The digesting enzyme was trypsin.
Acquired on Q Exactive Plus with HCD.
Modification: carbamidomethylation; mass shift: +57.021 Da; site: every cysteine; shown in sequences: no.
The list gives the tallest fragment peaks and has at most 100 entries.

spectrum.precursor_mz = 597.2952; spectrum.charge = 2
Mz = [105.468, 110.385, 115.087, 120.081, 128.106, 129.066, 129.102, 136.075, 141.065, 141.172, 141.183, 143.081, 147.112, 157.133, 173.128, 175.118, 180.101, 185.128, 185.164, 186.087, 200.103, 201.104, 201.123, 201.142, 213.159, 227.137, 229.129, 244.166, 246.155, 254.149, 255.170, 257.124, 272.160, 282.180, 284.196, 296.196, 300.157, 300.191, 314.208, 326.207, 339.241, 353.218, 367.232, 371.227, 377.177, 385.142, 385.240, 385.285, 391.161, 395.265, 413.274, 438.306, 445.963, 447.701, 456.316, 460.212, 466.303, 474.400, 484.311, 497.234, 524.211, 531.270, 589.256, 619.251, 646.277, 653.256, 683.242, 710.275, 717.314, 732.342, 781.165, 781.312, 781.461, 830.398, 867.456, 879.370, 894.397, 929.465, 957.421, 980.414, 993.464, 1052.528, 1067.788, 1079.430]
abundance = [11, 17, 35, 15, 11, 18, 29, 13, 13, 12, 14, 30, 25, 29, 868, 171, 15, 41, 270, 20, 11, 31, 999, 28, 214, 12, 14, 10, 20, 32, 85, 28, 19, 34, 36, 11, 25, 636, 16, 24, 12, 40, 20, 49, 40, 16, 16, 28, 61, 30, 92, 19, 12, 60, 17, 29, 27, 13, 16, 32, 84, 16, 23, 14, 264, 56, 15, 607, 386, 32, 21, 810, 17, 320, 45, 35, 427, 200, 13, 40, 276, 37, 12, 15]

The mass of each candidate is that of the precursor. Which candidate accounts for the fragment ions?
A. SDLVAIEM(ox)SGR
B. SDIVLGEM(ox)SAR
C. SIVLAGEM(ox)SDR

Answer: C
The number of matched b and y ions is 1 for A, 2 for B and 15 for C.

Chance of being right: 0.99
Matched peaks: {"internal AG": 129.066, "internal LA-CO": 157.133, "a2": 173.128, "y1": 175.118, "internal LA": 185.128, "internal IV-CO": 185.164, "b2": 201.123, "internal IV": 213.159, "b3-H2O": 282.180, "internal VLA": 284.196, "b3": 300.191, "y3": 377.177, "y7^2": 391.161, "b4-H2O": 395.265, "b4": 413.274, "y8^2": 447.701, "a5": 456.316, "y4-CH4SO": 460.212, "b5-H2O": 466.303, "b5": 484.311, "y9^2": 497.234, "y4": 524.211, "y5-CH4SO": 589.256, "y6-CH4SO": 646.277, "y5": 653.256, "y6": 710.275, "y7-CH4SO": 717.314, "y7": 781.312, "y8-CH4SO": 830.398, "y8": 894.397, "y9-CH4SO": 929.465, "y9": 993.464}
Likely interfering peptide: AAGGAGTNSITFK (2+), giving b2 143.081, y1 147.112, b3 200.103, b4 257.124, y8 867.456, y11 1052.528